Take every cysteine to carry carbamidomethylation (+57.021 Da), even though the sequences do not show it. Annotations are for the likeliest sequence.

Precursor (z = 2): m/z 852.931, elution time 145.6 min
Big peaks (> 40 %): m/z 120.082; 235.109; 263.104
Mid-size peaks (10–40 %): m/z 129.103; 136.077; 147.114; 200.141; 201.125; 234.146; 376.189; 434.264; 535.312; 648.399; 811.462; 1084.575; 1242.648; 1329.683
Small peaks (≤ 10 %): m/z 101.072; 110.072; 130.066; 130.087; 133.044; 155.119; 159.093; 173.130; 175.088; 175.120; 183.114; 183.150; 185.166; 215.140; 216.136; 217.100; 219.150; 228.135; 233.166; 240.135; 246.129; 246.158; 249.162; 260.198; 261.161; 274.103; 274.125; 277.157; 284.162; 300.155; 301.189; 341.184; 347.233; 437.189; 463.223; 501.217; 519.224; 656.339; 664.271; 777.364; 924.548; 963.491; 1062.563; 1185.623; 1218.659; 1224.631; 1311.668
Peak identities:
147.114,y1
234.146,y2
347.233,y3
434.264,y4
535.312,y5
648.399,y6
811.462,y7
924.548,y8
1084.575,y9
1185.623,y10
1242.648,y11
1329.683,y12
263.104,b2
376.189,b3
463.223,b4
129.103,y1-H2O
130.087,y1-NH3
216.136,y2-H2O
1224.631,y11-H2O
1311.668,y12-H2O
656.339,y12-H2O++
235.109,a2
173.130,internal LS-CO
183.114,internal LS-H2O
201.125,internal LS
215.140,internal LT
233.166,internal FL-CO
246.129,internal CL-CO
249.162,internal LY-CO
261.161,internal FL
274.125,internal CL
277.157,internal LY
437.189,internal CLY
120.082,immonium F
133.044,immonium C(cam)
136.077,immonium Y
Sequences that fit:
1) DFLSGTCLYLTSLSK, 0.99
Mods: only the fixed ones; Calculated monoisotopic mass: 1703.8440 Da; Matched intensity: 77%; Backbone bonds with an ion: 13 of 14; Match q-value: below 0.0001; Species: Candida albicans; Neutral mass: 1703.847 Da

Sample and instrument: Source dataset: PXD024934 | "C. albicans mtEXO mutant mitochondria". Source organism: Candida albicans. Sample details: material: isolated mitochondria; extract: FASP trypsin digest. The proteins were cleaved with trypsin. Precursors were fragmented using HCD; instrument: LTQ Orbitrap Elite.